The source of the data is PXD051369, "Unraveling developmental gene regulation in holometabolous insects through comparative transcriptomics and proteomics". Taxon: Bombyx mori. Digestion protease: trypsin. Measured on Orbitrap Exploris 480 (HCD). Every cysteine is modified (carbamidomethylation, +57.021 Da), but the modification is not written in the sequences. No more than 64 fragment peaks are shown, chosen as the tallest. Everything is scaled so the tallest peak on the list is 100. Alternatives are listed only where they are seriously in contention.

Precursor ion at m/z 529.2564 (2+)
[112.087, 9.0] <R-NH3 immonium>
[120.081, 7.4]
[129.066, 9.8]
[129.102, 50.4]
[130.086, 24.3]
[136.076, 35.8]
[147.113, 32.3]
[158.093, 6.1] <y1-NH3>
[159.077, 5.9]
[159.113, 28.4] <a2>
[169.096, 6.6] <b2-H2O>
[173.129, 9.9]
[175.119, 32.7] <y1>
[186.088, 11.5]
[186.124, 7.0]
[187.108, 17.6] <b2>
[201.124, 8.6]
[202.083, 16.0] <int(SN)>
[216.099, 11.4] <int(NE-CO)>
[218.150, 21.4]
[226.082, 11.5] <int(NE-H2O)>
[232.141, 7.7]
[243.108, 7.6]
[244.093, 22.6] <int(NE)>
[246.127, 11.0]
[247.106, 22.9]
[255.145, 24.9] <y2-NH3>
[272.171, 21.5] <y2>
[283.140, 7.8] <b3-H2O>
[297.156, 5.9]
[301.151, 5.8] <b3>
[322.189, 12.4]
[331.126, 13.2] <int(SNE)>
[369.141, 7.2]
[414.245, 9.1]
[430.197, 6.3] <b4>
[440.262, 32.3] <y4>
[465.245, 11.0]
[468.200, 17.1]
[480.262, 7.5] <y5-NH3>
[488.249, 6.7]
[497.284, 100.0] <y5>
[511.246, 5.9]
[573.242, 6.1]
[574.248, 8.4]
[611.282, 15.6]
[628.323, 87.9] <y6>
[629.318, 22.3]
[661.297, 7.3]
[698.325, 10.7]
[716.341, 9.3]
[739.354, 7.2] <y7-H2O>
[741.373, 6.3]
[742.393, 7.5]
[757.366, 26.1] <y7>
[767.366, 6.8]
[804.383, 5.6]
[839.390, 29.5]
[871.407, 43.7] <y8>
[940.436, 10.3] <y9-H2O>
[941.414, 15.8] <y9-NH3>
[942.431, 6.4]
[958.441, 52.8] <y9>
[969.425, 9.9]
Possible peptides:
  VSNEMGPAPR	99%
Modified residues: none
Molecular formula: C43H72N14O15S
Calculated mass: 1056.5022 Da
Error: -3.8 ppm
Share of listed intensity explained: 56%
Bonds covered: 8 of 9
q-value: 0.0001
Protein: Lambda-crystallin-like protein (101740023, A0A8R1WNR1)